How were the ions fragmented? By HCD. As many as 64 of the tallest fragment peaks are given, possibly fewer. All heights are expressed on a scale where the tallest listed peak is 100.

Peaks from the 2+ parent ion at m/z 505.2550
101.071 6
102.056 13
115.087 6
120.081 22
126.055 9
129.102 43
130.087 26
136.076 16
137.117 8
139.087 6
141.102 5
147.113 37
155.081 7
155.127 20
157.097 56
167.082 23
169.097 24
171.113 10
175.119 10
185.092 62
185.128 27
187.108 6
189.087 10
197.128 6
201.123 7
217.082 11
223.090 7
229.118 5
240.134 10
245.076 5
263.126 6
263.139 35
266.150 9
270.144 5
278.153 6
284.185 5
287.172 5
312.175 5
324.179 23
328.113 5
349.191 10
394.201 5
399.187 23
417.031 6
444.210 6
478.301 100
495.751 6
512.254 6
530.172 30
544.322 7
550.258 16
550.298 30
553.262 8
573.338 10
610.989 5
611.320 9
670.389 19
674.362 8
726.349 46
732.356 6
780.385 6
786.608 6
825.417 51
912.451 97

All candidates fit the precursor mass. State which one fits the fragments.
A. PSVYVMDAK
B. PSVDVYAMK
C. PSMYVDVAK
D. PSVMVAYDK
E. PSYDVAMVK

PSVDVYAMK (B).

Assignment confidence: 99%
Fragment ions: 147.113 y1, 278.153 y2, 349.191 y3, 512.254 y4, 611.320 y5, 726.349 y6, 825.417 y7, 912.451 y8, 185.092 b2, 399.187 b4, 732.356 b7, 129.102 y1-H2O, 130.087 y1-NH3, 167.082 b2-H2O, 266.150 b3-H2O, 157.097 a2, 169.097 internal SV-H2O, 187.108 internal SV, 263.139 internal VY, 136.076 Imm-Y